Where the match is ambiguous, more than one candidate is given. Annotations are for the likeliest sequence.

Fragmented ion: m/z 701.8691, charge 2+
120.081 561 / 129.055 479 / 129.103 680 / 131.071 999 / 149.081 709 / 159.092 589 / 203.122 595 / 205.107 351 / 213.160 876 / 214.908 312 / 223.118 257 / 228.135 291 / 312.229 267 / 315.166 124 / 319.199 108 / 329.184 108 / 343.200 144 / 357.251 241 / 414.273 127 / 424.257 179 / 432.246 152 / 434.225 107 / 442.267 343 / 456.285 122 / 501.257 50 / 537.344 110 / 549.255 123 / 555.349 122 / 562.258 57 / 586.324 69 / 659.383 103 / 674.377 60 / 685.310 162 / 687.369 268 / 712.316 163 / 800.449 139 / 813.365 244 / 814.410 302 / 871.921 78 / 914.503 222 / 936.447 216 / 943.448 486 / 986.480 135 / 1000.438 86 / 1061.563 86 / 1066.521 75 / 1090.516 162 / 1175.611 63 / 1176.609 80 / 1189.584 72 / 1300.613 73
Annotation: 129.103 [y1-H2O] | 120.081 [imm F] | 228.135 [b2] | 687.369 [y6] | 357.251 [y3] | 914.503 [y8] | 800.449 [y7] | 1061.563 [y9] | 1176.609 [y10 13C] | 586.324 [y5] | 1175.611 [y10]
Leading candidate: LNNFNITNDPIK (prob. 99%)
Modified residues: none
Molecular formula: C62H99N17O20
Theoretical neutral mass: 1401.7252 Da
Mass error: -1.1 ppm
Share of listed intensity explained: 22%
Bond coverage: 7 of 11
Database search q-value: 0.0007
Protein match: AP-1 complex subunit gamma, putative (PF3D7_1455500, Q8IKS3)
Protein's organism: Plasmodium falciparum
Precursor neutral mass: 1401.724 Da
Order taken from the database: L1-N2, N8-D9, P10-K12

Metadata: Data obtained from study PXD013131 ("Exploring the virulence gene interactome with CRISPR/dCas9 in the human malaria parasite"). Material from Plasmodium falciparum 3D7 was analysed. Sample conditions: strain: 3D7. Proteins were cut into peptides with trypsin. Spectra from Q Exactive HF-X, fragmentation method HCD.